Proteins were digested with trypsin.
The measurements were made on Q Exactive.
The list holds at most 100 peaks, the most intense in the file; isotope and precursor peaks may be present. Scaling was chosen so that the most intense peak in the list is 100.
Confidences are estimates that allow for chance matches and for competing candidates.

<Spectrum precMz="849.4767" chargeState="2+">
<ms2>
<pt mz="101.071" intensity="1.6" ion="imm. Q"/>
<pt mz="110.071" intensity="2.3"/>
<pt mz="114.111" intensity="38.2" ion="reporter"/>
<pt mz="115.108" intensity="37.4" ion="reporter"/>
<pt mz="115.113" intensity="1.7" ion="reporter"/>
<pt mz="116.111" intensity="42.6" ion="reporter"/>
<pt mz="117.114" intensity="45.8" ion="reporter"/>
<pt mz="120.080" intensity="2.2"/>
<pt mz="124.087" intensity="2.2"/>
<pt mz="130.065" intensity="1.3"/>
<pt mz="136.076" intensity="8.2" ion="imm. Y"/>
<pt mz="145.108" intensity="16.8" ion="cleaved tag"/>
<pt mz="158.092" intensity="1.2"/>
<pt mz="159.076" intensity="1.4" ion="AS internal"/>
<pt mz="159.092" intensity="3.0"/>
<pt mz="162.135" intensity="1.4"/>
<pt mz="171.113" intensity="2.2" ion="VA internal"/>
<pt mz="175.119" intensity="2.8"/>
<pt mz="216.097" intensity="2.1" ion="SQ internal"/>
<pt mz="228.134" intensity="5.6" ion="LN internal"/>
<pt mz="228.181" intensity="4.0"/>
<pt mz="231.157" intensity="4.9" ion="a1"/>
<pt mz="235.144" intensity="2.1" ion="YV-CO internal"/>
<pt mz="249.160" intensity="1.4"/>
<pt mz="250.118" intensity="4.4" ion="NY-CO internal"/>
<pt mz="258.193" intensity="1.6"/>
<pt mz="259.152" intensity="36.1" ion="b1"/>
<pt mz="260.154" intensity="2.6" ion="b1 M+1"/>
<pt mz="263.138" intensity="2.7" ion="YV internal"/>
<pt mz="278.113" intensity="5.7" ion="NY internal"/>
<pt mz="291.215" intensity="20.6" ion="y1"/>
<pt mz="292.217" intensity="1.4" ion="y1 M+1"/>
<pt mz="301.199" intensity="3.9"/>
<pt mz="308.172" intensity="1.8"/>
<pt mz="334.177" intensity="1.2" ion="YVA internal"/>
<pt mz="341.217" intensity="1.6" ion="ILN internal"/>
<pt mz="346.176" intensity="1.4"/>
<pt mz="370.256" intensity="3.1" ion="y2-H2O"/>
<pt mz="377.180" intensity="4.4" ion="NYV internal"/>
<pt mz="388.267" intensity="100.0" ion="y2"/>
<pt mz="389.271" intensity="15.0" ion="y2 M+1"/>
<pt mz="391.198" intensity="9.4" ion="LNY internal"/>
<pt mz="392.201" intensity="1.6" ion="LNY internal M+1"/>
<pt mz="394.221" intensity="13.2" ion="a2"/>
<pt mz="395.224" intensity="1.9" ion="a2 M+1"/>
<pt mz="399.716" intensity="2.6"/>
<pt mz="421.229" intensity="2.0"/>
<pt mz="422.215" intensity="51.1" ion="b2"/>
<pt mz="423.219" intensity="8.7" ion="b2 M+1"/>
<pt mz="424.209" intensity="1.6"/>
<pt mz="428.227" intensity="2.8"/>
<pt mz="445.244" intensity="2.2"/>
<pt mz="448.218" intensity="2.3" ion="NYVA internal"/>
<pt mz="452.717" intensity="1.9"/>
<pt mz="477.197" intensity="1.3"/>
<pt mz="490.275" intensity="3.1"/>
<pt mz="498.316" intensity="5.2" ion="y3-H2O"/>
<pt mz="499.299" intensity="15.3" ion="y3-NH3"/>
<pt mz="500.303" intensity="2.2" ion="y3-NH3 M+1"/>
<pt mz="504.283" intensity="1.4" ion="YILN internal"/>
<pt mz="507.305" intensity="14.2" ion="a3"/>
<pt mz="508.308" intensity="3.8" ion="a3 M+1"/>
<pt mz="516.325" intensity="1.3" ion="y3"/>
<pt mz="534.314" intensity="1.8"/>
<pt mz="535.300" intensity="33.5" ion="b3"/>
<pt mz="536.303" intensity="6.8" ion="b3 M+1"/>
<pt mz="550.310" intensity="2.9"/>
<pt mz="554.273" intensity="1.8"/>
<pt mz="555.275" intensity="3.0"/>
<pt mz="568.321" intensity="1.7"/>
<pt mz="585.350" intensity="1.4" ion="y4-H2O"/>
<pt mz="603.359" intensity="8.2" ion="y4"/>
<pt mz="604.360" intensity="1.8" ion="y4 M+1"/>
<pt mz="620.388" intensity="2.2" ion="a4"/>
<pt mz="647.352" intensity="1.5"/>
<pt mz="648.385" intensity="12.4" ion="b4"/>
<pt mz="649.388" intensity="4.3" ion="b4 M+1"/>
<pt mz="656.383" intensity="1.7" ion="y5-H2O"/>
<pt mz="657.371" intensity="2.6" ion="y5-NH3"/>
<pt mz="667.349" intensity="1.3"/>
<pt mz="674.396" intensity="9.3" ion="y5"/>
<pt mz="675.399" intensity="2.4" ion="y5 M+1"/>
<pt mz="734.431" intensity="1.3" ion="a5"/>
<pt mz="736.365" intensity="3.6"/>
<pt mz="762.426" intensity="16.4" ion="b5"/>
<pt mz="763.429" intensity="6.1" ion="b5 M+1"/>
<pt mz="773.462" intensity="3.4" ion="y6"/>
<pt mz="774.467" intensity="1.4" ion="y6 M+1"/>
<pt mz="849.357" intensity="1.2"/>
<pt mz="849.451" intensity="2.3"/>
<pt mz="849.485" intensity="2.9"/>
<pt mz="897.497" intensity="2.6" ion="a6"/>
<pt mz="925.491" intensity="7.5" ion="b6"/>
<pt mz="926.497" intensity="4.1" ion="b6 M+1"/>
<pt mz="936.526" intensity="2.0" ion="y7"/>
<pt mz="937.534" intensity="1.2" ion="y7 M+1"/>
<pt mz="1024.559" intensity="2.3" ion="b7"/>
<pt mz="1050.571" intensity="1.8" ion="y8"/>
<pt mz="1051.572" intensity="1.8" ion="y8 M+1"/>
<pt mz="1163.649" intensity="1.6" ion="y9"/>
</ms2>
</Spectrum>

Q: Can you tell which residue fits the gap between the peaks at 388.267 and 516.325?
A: Delta = 128.058; match: glutamine (Q) (residue mass 128.059).

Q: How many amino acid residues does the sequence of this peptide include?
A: A total of 12 residues.

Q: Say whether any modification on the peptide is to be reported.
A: Yep: an iTRAQ 4-plex tag on the N-terminus and an iTRAQ 4-plex tag on K12.

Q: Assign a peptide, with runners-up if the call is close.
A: [+144.1021]-NYILNYVASQPK[+144.1021]
Posterior probability: 99%

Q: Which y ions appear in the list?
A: y1, y2, y3, y4, y5, y6, y7, y8 and y9.

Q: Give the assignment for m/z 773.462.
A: m/z: 773.462 | Ion: y6 | Description: the last 6 residues (VASQPK), charge 1+